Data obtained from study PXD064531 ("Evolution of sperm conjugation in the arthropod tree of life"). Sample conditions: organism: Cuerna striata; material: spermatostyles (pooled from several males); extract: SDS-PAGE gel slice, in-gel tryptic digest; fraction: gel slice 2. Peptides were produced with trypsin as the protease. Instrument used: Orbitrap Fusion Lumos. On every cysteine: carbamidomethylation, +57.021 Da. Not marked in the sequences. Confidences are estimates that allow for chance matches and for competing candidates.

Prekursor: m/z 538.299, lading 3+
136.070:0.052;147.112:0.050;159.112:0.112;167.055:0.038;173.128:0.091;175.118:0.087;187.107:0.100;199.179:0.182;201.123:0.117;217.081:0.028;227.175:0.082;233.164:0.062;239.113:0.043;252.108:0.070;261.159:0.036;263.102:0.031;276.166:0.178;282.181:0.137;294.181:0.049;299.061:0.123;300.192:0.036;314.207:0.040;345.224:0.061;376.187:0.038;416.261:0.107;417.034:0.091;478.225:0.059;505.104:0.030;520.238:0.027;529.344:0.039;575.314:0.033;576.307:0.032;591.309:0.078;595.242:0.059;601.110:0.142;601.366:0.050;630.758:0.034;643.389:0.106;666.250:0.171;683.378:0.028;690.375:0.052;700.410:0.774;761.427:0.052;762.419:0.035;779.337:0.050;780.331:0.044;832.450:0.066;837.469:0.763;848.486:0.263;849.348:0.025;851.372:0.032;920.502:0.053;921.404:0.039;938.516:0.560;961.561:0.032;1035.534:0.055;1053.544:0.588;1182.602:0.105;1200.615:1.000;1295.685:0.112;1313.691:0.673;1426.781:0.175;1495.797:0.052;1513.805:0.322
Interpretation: VSLLFDTHGNIAGLR (0.99)
Theoretical neutral mass: 1611.8733 Da; Intensity explained: 77%; Source protein: Uncharacterized protein (g.30819, A0A1B6GB43); Neutral mass: 1611.875 Da; Residues whose order the peaks leave open: G13-L14
Fragment annotation:
136.070:0.052 "none";147.112:0.050 "none";159.112:0.112 "a2+";167.055:0.038 "none";173.128:0.091 "internal SL-CO";175.118:0.087 "y1+";187.107:0.100 "b2+";199.179:0.182 "internal LL-CO";201.123:0.117 "internal SL";217.081:0.028 "internal DT";227.175:0.082 "internal LL";233.164:0.062 "internal LF-CO";239.113:0.043 "internal TH";252.108:0.070 "none";261.159:0.036 "internal LF";263.102:0.031 "internal FD";276.166:0.178 "none";282.181:0.137 "b3-H2O+";294.181:0.049 "none";299.061:0.123 "none";300.192:0.036 "b3+";314.207:0.040 "internal SLL";345.224:0.061 "y3+";376.187:0.038 "internal LFD";416.261:0.107 "y4+";417.034:0.091 "none";478.225:0.059 "none";505.104:0.030 "none";520.238:0.027 "none";529.344:0.039 "y5+";575.314:0.033 "none";576.307:0.032 "none";591.309:0.078 "none";595.242:0.059 "none";601.110:0.142 "none";601.366:0.050 "none";630.758:0.034 "none";643.389:0.106 "y6+";666.250:0.171 "none";683.378:0.028 "y7-NH3+";690.375:0.052 "none";700.410:0.774 "y7+";761.427:0.052 "none";762.419:0.035 "none";779.337:0.050 "none";780.331:0.044 "none";832.450:0.066 "none";837.469:0.763 "y8+";848.486:0.263 "none";849.348:0.025 "none";851.372:0.032 "none";920.502:0.053 "y9-H2O+";921.404:0.039 "none";938.516:0.560 "y9+";961.561:0.032 "none";1035.534:0.055 "y10-H2O+";1053.544:0.588 "y10+";1182.602:0.105 "y11-H2O+";1200.615:1.000 "y11+";1295.685:0.112 "y12-H2O+";1313.691:0.673 "y12+";1426.781:0.175 "y13+";1495.797:0.052 "y14-H2O+";1513.805:0.322 "y14+"